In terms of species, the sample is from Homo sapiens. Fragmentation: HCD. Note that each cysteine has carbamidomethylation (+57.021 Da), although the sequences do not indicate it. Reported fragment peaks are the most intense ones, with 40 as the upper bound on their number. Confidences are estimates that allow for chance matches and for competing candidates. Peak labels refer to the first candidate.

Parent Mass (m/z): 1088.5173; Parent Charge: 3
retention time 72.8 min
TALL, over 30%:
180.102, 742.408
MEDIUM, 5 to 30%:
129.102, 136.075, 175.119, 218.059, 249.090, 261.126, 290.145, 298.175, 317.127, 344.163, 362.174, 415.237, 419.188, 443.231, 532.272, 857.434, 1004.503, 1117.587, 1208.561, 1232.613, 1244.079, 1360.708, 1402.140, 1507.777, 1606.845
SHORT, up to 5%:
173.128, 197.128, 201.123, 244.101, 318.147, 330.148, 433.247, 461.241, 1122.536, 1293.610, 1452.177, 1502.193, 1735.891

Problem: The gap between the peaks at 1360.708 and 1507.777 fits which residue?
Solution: Spacing 147.069 -> phenylalanine (F), residue mass 147.068.

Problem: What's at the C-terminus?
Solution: R, arginine.

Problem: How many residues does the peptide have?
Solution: The peptide has 28 residues.

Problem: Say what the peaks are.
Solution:
175.119  y1 +R
290.145  y2 +D
419.188  y3 +E
532.272  y4 +I
742.408  y6 +PI
857.434  y7 +D
1004.503  y8 +F
1117.587  y9 +L
1232.613  y10 +D
1360.708  y11 +K
1507.777  y12 +F
1606.845  y13 +V
1735.891  y14 +E
1122.536  y18++
1208.561  y20++ +GD
1244.079  y21++ +A
1293.610  y22++ +V
1402.140  y24++ +GC
1502.193  y26++ +TV
261.126  b2 +IM[+15.9949]
362.174  b3 +T
461.241  b4 +V
197.128  b2-CH4SO
298.175  b3-CH4SO
344.163  b3-H2O
443.231  b4-H2O
433.247  a4
173.128  int(TV-CO)
201.123  int(TV)
218.059  int(GC)
249.090  int(M[+15.9949]T)
317.127  int(VGC)
136.075  immonium Y

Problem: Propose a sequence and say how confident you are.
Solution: IM[+15.9949]TVGCVAGDEESYEVFKDLFDPIIEDR
P(correct): 99%

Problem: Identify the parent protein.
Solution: Creatine kinase B-type (CKB, P12277), residues 69 to 96.